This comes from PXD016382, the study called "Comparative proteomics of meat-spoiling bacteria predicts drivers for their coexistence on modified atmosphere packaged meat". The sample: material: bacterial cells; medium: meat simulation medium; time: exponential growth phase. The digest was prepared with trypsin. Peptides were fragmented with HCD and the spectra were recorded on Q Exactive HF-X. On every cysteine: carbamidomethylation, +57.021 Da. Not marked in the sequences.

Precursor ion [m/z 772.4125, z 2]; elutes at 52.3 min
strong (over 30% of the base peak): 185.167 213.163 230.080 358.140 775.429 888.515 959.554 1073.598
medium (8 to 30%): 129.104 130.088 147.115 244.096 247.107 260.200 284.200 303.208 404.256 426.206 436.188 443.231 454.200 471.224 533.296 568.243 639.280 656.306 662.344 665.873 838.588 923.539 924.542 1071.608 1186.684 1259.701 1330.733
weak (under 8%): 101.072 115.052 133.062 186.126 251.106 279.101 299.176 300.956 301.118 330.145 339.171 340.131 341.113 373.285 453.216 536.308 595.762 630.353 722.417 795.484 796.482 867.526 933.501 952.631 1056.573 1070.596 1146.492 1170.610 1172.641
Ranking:
1) GGDQINAIIEETGVK [99%]
Molecular formula: C65H110N18O25 | Precursor mass error: +13.9 ppm | Precursor neutral mass: 1542.810 Da
Marked peaks: y1 147.115, y3 303.208, y4 404.256, y5 533.296, y6 662.344, y7 775.429, y8 888.515, y9 959.554, y10 1073.598, y11 1186.684, b2 115.052, b3 230.080, b4 358.140, b5 471.224, b7 656.306, y1-18 129.104, y1-17 130.088, y10-17 1056.573, b4-18 340.131, b4-17 341.113, b5-18 453.216, b5-17 454.200, b6-17 568.243, b7-17 639.280, a4 330.145, a5 443.231, internal DQ 244.096, internal INA 299.176, internal GDQ 301.118, imm Q 101.072